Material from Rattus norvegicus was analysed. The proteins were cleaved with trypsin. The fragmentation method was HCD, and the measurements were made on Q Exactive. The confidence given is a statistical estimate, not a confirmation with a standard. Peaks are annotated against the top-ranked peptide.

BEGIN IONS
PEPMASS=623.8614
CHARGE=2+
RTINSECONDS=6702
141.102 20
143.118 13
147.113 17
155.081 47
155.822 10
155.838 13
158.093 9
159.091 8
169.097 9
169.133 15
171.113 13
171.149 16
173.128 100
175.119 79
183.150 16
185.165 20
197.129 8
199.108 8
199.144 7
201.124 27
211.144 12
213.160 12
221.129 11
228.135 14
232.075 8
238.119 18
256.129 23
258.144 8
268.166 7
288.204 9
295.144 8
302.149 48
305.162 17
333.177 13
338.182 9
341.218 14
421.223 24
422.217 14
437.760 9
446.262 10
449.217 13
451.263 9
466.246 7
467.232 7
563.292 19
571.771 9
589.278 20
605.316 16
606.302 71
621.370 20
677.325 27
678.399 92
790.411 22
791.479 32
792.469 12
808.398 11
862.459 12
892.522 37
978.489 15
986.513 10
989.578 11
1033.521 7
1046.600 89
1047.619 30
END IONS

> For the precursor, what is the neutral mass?
It is 1245.708 Da, since (m/z − 1.00728) × 2 gives that value.

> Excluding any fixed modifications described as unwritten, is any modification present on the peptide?
No modification to report.

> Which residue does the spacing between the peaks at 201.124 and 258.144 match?
The difference is 57.020, which corresponds to glycine (G), residue mass 57.021.

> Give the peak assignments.
158.093 is y1-NH3, 173.128 is a2, 175.119 is y1, 201.124 is b2, 228.135 is internal LGG, 238.119 is internal GPT-H2O, 256.129 is internal GPT, 258.144 is b3, 338.182 is y2, 341.218 is internal LGGL, 437.760 is y8-H2O²⁺, 451.263 is y3, 621.370 is y5, 678.399 is y6, 791.479 is y7, 892.522 is y8, 989.578 is y9, 1046.600 is y10

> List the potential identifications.
TVGPTLGGLLYR (0.99)
Probable co-eluting peptide: VNHALSEGLGVIAC[+57.0215]IGEK (3+), giving 147.113 is y1, 333.177 is y3, 422.217 is b4, 446.262 is y4, 677.325 is y6, 790.411 is y7, 808.398 is b8